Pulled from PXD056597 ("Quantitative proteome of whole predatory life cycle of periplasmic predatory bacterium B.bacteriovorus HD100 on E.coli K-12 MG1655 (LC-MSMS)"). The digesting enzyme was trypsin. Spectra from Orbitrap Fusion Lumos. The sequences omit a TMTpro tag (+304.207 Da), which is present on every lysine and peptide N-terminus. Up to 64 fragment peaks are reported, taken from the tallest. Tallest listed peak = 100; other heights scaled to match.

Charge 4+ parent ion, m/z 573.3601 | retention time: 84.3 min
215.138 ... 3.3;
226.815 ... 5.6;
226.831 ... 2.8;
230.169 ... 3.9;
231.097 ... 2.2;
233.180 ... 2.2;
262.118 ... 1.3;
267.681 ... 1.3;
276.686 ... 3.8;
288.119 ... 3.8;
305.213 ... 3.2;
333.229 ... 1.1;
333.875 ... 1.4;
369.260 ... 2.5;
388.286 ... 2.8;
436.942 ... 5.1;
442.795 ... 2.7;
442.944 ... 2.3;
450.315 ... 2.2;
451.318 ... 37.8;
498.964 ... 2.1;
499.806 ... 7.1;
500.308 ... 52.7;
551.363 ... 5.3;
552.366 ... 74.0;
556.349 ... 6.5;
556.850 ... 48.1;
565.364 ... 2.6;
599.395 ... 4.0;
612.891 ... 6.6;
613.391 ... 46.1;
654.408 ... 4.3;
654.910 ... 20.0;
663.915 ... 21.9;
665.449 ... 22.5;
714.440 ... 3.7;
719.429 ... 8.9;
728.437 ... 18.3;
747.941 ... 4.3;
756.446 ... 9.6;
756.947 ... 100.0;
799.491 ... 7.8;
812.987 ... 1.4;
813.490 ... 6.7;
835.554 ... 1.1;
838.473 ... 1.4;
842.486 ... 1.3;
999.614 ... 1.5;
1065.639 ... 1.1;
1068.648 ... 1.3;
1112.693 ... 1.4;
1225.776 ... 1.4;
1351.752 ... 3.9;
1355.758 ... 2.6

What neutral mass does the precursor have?
First m/z − 1.00728, then × 4: 2289.411 Da.

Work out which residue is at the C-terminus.
Lysine [K].

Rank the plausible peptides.
#1 KFDILTEGIITK: 0.99

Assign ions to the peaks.
451.318  y1
552.366  y2
276.686  y2^2
665.449  y3
333.229  y3^2
835.554  y5
1065.639  y7
369.260  b1^2
442.795  b2^2
999.614  b3
500.308  b3^2
1112.693  b4
556.850  b4^2
1225.776  b5
613.391  b5^2
663.915  b6^2
728.437  b7^2
756.947  b8^2
813.490  b9^2
267.681  y2-18^2
654.910  b6-18^2
719.429  b7-18^2
747.941  b8-18^2
215.138  int. LT
231.097  int. TE
288.119  int. TEG
305.213  cleaved tag

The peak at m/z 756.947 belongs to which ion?
That peak, m/z 756.947, is b8^2: the first 8 residues (KFDILTEG), charge 2+.

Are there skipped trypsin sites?
The sequence shows 1: after K1.

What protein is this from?
2-methylcitrate dehydratase (Bd2500, Q6MKA6), residues 447 to 458.

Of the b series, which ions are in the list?
b1, b2, b3, b4, b5, b6, b7, b8 and b9.